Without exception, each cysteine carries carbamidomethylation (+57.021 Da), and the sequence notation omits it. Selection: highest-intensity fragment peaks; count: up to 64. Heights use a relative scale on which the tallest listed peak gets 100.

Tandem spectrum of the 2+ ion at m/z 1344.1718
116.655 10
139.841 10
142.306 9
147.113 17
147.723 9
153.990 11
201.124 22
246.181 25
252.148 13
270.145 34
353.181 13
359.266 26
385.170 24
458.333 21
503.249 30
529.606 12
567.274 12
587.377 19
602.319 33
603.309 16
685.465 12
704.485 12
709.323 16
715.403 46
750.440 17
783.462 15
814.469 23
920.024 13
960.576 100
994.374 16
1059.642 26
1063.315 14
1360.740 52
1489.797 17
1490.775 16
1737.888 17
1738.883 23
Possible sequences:
1) VTSLSDISM[Oxidation]FTEGEDVPLYEVLVK, 99%
Elemental formula: C120H191N25O42S
Calculated mass: 2686.3299 Da
Precursor mass error: -0.3 ppm
Bonds covered: 12 of 23
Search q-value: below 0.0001
Neutral mass: 2686.329 Da
Stretches of unproven order: V1-T2, S3-M9, F10-T11, G13-D15, P17-L18
Fragment annotation:
- 147.113: y1 +K
- 246.181: y2 +V
- 359.266: y3 +L
- 458.333: y4 +V
- 587.377: y5 +E
- 750.440: y6 +Y
- 960.576: y8 +PL
- 1059.642: y9 +V
- 1360.740: y12 +GED
- 1489.797: y13 +E
- 1737.888: y15 +FT
- 201.124: b2 +VT
- 270.145: b3-H2O
- 503.249: internal-PLYE
- 602.319: internal-PLYEV
- 715.403: internal-PLYEVL
- 1738.883: y15 M+1

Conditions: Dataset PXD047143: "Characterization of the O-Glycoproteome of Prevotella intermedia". The sample originates from Prevotella intermedia ATCC 25611 = DSM 20706. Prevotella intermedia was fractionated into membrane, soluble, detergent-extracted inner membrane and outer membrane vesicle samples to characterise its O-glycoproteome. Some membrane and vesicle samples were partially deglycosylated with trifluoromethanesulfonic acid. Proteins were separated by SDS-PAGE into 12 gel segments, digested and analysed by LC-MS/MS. Recorded for this sample: strain: ATCC 25611. Peptides were generated by digestion with trypsin. For these measurements the instrument was Orbitrap Fusion Lumos.